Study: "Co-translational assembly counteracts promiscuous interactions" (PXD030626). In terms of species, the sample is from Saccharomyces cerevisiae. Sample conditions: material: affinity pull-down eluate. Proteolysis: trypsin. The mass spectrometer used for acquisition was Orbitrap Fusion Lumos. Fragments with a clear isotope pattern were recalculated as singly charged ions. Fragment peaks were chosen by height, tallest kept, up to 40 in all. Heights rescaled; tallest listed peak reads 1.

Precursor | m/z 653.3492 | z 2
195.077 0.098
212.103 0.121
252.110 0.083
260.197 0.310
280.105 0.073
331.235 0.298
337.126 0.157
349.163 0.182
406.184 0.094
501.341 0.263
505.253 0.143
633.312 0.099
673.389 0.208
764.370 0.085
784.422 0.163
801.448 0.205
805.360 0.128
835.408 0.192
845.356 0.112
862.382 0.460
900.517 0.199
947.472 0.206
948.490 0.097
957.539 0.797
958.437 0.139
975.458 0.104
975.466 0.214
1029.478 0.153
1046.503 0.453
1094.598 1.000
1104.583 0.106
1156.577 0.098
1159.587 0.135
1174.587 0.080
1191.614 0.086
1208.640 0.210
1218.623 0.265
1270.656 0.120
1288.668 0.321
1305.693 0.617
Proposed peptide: PNHGVQGDGIALK
Certainty: 99%
Calculated mass: 1304.6837 Da
Share of listed intensity explained: 81%
Cleavages seen: 11 of 12
From protein: Nucleoporin NUP159 (NUP159, P40477)
Location: 1007-1019
Peptide ends: one end was not made by the enzyme
Residues whose order the peaks leave open: G7-D8
Marked peaks: 260.197 is y2, 331.235 is y3, 501.341 is y5, 673.389 is y7, 801.448 is y8, 900.517 is y9, 957.539 is y10, 1094.598 is y11, 1208.640 is y12, 212.103 is b2, 349.163 is b3, 406.184 is b4, 505.253 is b5, 633.312 is b6, 805.360 is b8, 862.382 is b9, 975.466 is b10, 1046.503 is b11, 1159.587 is b12, 784.422 is y8-NH3, 1191.614 is y12-NH3, 195.077 is b2-NH3, 845.356 is b9-NH3, 958.437 is b10-NH3, 1029.478 is b11-NH3, 947.472 is a10, 1305.693 is precursor, 252.110 is NH internal